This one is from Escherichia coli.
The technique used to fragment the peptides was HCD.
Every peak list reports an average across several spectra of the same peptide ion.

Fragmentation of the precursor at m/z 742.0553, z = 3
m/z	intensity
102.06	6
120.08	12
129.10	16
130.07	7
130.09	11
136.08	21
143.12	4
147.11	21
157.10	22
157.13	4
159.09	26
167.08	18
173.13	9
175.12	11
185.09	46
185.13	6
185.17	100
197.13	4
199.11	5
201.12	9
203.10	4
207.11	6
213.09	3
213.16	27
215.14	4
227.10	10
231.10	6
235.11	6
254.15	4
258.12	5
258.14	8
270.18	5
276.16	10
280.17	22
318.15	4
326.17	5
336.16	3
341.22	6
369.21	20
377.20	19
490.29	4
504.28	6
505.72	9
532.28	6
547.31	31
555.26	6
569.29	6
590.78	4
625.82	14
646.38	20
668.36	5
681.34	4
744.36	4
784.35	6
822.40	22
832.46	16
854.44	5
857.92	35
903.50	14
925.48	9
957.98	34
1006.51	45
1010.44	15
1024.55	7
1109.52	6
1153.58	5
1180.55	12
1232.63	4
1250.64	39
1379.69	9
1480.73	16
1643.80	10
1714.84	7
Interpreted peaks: a2 (185.17) | int PS (185.09) | y18^2 (1006.51) | y11 (1250.64) | y15^2 (857.92) | y17^2 (957.98) | y5 (547.31) | b2 (213.16) | imm W (159.09) | int VG (157.10) | y14^2 (822.40) | imm Y (136.08) | y1 (147.11) | int PSIA (369.21) | y6 (646.38) | y3 (377.20) | int PS-18 (167.08) | y13 (1480.73) | y7 (832.46) | y1-18 (129.10) | y11^2 (625.82) | y8 (903.50) | y1-17 (130.09) | y2 (276.16) | int EP (227.10) | y14 (1643.80) | y12 (1379.69) | int SI (201.12) | int SI-28 (173.13) | y2-18 (258.14) | y15 (1714.84) | int PSIAY (532.28) | imm E (102.06) | int IA (185.13) | int AY (235.11) | int AY-28 (207.11) | int TE (231.10) | y10 (1153.58) | int EP-28 (199.11) | int VGL (270.18) | int AW (258.12) | int LT (215.14) | y4 (490.29) | int IA-28 (157.13) | int AYT-18 (318.15) | y12-18^2 (681.34) | int TE-28 (203.10) | int LT-18 (197.13) | y11-18 (1232.63) | int TE-18 (213.09) | int AYT (336.16)
Top candidate: VIPSIAYTEPEVAWVGLTEK plus a sodium ion in place of a proton (+21.982 Da), site not determined
Reliability: 0.99
Protein match: Dihydrolipoyl dehydrogenase (lpdA, P0A9P0) | Location: 346-365